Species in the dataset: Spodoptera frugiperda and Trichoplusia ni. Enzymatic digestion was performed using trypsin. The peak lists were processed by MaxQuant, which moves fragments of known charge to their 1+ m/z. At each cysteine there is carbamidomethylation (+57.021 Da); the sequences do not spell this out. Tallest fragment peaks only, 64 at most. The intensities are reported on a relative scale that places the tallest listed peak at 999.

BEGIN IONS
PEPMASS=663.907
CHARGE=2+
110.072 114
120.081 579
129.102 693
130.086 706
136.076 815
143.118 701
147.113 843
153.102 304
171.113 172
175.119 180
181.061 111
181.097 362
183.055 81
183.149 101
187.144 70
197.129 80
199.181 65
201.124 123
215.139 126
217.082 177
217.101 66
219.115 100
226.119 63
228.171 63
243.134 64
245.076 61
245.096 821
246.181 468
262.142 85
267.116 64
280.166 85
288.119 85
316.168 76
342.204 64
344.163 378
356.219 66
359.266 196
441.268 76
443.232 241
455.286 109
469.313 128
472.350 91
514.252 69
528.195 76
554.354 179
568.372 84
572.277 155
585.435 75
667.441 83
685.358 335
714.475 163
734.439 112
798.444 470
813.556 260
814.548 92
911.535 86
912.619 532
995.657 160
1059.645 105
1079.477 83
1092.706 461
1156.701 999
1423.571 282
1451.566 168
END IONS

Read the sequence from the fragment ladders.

The precursor m/z of 663.907 at charge 2+ translates to a neutral mass of 1325.799 Da.

The y series goes from the C-terminus, and its starting value is water plus a proton (19.018):
y1 147.113: +128.095 = K
y2 246.181: +99.068 = V
y3 359.266: +113.085 = L/I
y4 472.350: +113.084 = L/I
y5 585.435: +113.085 = L/I
y6 714.475: +129.040 = E
y8 912.619: +198.144 = a mass that would fit V + V
y9 1059.645: +147.026 = M(+15.99)
y10 1156.701: +97.056 = P
From the final y ion to the full peptide (MH+): 170.11 = maybe A + V, or G + L/I; order not shown

That gives [170.11 Da]PM[Oxidation][198.144 Da]ELLLVK; these steps do not settle the rest. Leu and Ile weigh the same, so both are written L.

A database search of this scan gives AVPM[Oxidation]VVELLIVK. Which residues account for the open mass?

AV weighs 170.106, for the gap of 170.11.
VV weighs 198.137, for the gap of 198.144.
Calculated mass 1325.799 Da; observed 1325.799 Da.

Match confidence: confident
Explained peaks: y10 at 1156.701, y1 at 147.113, y1-NH3 at 130.086, a2 at 143.118, y1-H2O at 129.102, y8 at 912.619, y2 at 246.181, y10-CH4SO at 1092.706, internal-VPM[Oxidation] at 344.163, internal-PM[Oxidation]VVEL at 685.358, b2-H2O at 153.102, internal-VPM[Oxidation]V at 443.232, y3 at 359.266, b2 at 171.113, y6 at 714.475, y9-CH4SO at 995.657, internal-PM[Oxidation]VVE at 572.277, internal-VELL at 455.286, y9 at 1059.645, y4 at 472.350, internal-VVEL at 441.268, y5 at 585.435, internal-ELL at 356.219, internal-VEL at 342.204, y2-H2O at 228.171